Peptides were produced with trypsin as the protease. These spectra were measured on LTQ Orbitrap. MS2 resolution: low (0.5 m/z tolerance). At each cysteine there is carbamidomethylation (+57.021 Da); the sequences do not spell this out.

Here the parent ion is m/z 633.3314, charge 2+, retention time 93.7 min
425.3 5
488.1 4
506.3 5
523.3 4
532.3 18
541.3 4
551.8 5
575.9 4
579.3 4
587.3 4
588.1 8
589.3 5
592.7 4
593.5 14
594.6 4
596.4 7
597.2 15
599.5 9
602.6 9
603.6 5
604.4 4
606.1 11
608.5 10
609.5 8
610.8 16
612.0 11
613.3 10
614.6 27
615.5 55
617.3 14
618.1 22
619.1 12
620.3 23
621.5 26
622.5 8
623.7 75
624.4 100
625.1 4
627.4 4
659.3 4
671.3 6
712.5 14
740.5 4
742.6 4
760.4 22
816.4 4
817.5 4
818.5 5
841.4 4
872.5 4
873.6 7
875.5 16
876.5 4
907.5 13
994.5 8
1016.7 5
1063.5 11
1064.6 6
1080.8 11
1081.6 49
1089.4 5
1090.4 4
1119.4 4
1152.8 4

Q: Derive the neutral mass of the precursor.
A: From (m/z − 1.00728) × 2 we get 1264.648 Da.

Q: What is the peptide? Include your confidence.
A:
  IASSFTDLFMK[Label:13C(6)] | almost certain

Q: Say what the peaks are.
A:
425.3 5 unknown
488.1 4 unknown
506.3 5 b(5)
523.3 4 unknown
532.3 18 unknown
541.3 4 unknown
551.8 5 unknown
575.9 4 unknown
579.3 4 a(6)
587.3 4 unknown
588.1 8 unknown
589.3 5 unknown
592.7 4 unknown
593.5 14 unknown
594.6 4 unknown
596.4 7 unknown
597.2 15 unknown
599.5 9 unknown
602.6 9 unknown
603.6 5 unknown
604.4 4 unknown
606.1 11 unknown
608.5 10 unknown
609.5 8 unknown
610.8 16 unknown
612.0 11 unknown
613.3 10 unknown
614.6 27 unknown
615.5 55 unknown
617.3 14 unknown
618.1 22 unknown
619.1 12 unknown
620.3 23 unknown
621.5 26 unknown
622.5 8 unknown
623.7 75 unknown
624.4 100 p-H2O++
625.1 4 unknown
627.4 4 unknown
659.3 4 y(5)
671.3 6 unknown
712.5 14 unknown
740.5 4 unknown
742.6 4 unknown
760.4 22 y(6)
816.4 4 unknown
817.5 4 b(8)-H2O
818.5 5 unknown
841.4 4 unknown
872.5 4 unknown
873.6 7 unknown
875.5 16 unknown
876.5 4 unknown
907.5 13 y(7)
994.5 8 y(8)
1016.7 5 unknown
1063.5 11 y(9)-H2O
1064.6 6 unknown
1080.8 11 unknown
1081.6 49 y(9)
1089.4 5 unknown
1090.4 4 unknown
1119.4 4 unknown
1152.8 4 unknown